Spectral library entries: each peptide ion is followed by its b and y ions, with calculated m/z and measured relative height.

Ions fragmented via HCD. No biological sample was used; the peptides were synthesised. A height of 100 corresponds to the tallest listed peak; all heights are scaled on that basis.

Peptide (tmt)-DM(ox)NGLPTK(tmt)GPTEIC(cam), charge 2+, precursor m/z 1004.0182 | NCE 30
(179.048, 16%) <y1+>
(292.133, 10%) <y2+>
(345.197, 61%) <b1+>
(421.175, 1%) <y3+>
(492.233, 11%) <b2+>
(606.275, 11%) <b3+>
(616.331, 8%) <y9++>
(619.276, 10%) <y5+>
(663.297, 16%) <b4+>
(666.373, 38%) <b8++>
(676.297, 16%) <y6+>
(694.884, 22%) <b9++>
(743.410, 2%) <b10++>
(776.381, 67%) <b5+>
(793.934, 19%) <b11++>
(831.923, 1%) <y13++>
(858.456, 100%) <b12++>
(873.434, 1%) <b6+>
(914.998, 66%) <b13++>
(974.481, 6%) <b7+>
(1033.555, 19%) <y7+>
(1134.603, 5%) <y8+>
(1231.655, 89%) <y9+>
(1331.739, 5%) <b8+>
(1344.740, 6%) <y10+>
(1388.761, 2%) <b9+>
(1401.761, 8%) <y11+>
(1515.804, 4%) <y12+>
(1662.839, 2%) <y13+>

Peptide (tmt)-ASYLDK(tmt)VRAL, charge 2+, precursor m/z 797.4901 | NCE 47
(301.207, 100%) <b1+>
(359.240, 14%) <y3+>
(388.239, 83%) <b2+>
(408.287, 9%) <y5++>
(458.309, 16%) <y4+>
(551.303, 62%) <b3+>
(568.839, 11%) <b6++>
(664.387, 32%) <b4+>
(779.414, 97%) <b5+>
(815.566, 85%) <y5+>
(930.593, 12%) <y6+>
(1043.677, 6%) <y7+>
(1293.773, 9%) <y9+>

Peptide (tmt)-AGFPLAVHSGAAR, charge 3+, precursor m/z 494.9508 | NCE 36
(120.081, 4%) <imm F>
(175.119, 14%) <y1+>
(299.656, 28%) <y6++>
(301.207, 2%) <b1+>
(317.193, 1%) <y3+>
(349.191, 4%) <y7++>
(358.229, 14%) <b2+>
(374.215, 16%) <y4+>
(461.247, 61%) <y5+>
(505.297, 100%) <b3+>
(511.803, 1%) <b8++>
(598.306, 52%) <y6+>
(602.350, 2%) <b4+>
(697.374, 15%) <y7+>
(715.434, 36%) <b5+>
(768.411, 18%) <y8+>
(786.471, 45%) <b6+>
(881.495, 5%) <y9+>
(885.540, 13%) <b7+>
(978.548, 4%) <y10+>

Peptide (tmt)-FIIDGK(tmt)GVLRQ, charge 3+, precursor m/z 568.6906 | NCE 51
(147.076, 10%) <y1+>
(303.178, 8%) <y2+>
(377.239, 100%) <b1+>
(416.262, 7%) <y3+>
(490.323, 76%) <b2+>
(493.819, 8%) <y7++>
(566.860, 18%) <b6++>
(572.352, 15%) <y5+>
(595.371, 19%) <b7++>
(603.407, 20%) <b3+>
(644.905, 3%) <b8++>
(701.447, 26%) <b9++>
(718.434, 39%) <b4+>
(775.455, 9%) <b5+>
(986.631, 8%) <y7+>
(1101.658, 3%) <y8+>

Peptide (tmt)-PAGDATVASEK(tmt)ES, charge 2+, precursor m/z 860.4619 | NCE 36
(455.282, 9%) <b3+>
(570.308, 100%) <b4+>
(592.350, 24%) <y3+>
(641.346, 14%) <b5+>
(721.393, 9%) <y4+>
(742.393, 17%) <b6+>
(743.419, 24%) <b11++>
(807.941, 44%) <b12++>
(808.425, 40%) <y5+>
(841.462, 16%) <b7+>
(879.462, 25%) <y6+>
(912.499, 13%) <b8+>
(978.531, 9%) <y7+>
(999.531, 5%) <b9+>
(1079.578, 12%) <y8+>
(1128.573, 8%) <b10+>
(1150.615, 36%) <y9+>
(1265.642, 6%) <y10+>

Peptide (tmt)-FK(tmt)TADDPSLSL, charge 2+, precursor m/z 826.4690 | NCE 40
(132.102, 4%) <y1+>
(219.134, 7%) <y2+>
(377.239, 6%) <b1+>
(511.308, 38%) <b5++>
(568.821, 100%) <b6++>
(617.348, 9%) <b7++>
(660.864, 11%) <b8++>
(734.497, 3%) <b2+>
(835.544, 2%) <b3+>
(1021.608, 4%) <b5+>
(1136.635, 7%) <b6+>

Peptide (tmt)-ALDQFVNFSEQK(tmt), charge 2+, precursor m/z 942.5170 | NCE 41
(301.207, 53%) <b1+>
(376.276, 28%) <y1+>
(414.291, 24%) <b2+>
(504.334, 23%) <y2+>
(529.318, 100%) <b3+>
(633.377, 10%) <y3+>
(657.377, 50%) <b4+>
(720.409, 16%) <y4+>
(804.445, 35%) <b5+>
(867.477, 10%) <y5+>
(903.514, 15%) <b6+>
(981.520, 13%) <y6+>
(1017.557, 16%) <b7+>
(1080.589, 7%) <y7+>
(1164.625, 4%) <b8+>
(1227.657, 3%) <y8+>
(1251.657, 1%) <b9+>
(1355.716, 2%) <y9+>
(1380.700, 1%) <b10+>

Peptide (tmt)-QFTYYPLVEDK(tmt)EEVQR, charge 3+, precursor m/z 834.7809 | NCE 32
(120.081, 1%) <imm F>
(175.119, 43%) <y1+>
(303.178, 6%) <y2+>
(358.229, 46%) <b1+>
(402.246, 21%) <y3+>
(505.297, 20%) <b2+>
(509.298, 100%) <y6++>
(531.289, 16%) <y4+>
(566.812, 22%) <y7++>
(606.345, 29%) <b3+>
(631.333, 10%) <y8++>
(660.331, 7%) <y5+>
(680.867, 8%) <y9++>
(737.409, 3%) <y10++>
(769.408, 54%) <b4+>
(785.936, 52%) <y11++>
(867.467, 24%) <y12++>
(922.006, 7%) <b11++>
(932.472, 68%) <b5+>
(948.999, 15%) <y13++>
(986.527, 15%) <b12++>
(999.523, 22%) <y14++>
(1017.589, 15%) <y6+>
(1051.048, 29%) <b13++>
(1073.057, 37%) <y15++>
(1100.583, 13%) <b14++>
(1132.616, 7%) <y7+>
(1142.608, 11%) <b7+>
(1164.612, 32%) <b15++>
(1241.677, 5%) <b8+>
(1261.659, 14%) <y8+>
(1360.727, 10%) <y9+>
(1370.719, 5%) <b9+>
(1473.811, 5%) <y10+>
(1485.746, 11%) <b10+>
(1570.864, 25%) <y11+>